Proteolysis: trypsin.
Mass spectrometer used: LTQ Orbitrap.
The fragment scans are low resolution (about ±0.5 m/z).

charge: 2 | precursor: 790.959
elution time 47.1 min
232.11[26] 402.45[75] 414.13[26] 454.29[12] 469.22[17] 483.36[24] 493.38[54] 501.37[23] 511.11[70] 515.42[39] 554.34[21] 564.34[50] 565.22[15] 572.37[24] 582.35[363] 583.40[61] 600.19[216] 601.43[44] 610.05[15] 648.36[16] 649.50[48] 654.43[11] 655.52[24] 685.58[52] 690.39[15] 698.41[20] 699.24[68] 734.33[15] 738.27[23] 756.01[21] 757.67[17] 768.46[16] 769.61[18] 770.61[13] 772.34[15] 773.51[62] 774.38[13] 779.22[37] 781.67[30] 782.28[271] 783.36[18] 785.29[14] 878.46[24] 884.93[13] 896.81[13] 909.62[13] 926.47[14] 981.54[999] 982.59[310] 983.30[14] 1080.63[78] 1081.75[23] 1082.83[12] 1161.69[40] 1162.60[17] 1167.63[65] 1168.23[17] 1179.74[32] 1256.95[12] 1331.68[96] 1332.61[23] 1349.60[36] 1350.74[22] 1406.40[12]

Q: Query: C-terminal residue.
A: Arginine, R.

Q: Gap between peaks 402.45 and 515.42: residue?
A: Delta = 112.97; match: leucine or isoleucine (L/I) (residue mass 113.08).

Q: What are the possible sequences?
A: AITGASVPAQGLLGLGR - 99%

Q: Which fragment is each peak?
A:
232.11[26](y2) 402.45[75](y4) 414.13[26](b5) 454.29[12](?) 469.22[17](?) 483.36[24](b6-H2O) 493.38[54](?) 501.37[23](b6) 511.11[70](?) 515.42[39](y5) 554.34[21](?) 564.34[50](?) 565.22[15](?) 572.37[24](a7) 582.35[363](b7-H2O) 583.40[61](b7-H2O 13C) 600.19[216](b7) 601.43[44](?) 610.05[15](?) 648.36[16](?) 649.50[48](?) 654.43[11](?) 655.52[24](?) 685.58[52](y7) 690.39[15](?) 698.41[20](?) 699.24[68](?) 734.33[15](?) 738.27[23](?) 756.01[21](?) 757.67[17](?) 768.46[16](?) 769.61[18](?) 770.61[13](?) 772.34[15](?) 773.51[62](?) 774.38[13](?) 779.22[37](?) 781.67[30](?) 782.28[271](?) 783.36[18](?) 785.29[14](?) 878.46[24](b10-H2O) 884.93[13](?) 896.81[13](?) 909.62[13](?) 926.47[14](?) 981.54[999](y10) 982.59[310](y10 13C) 983.30[14](?) 1080.63[78](y11) 1081.75[23](y11 13C) 1082.83[12](?) 1161.69[40](b13-H2O) 1162.60[17](?) 1167.63[65](y12) 1168.23[17](?) 1179.74[32](b13) 1256.95[12](?) 1331.68[96](b15-H2O) 1332.61[23](?) 1349.60[36](b15) 1350.74[22](b15 13C) 1406.40[12](?)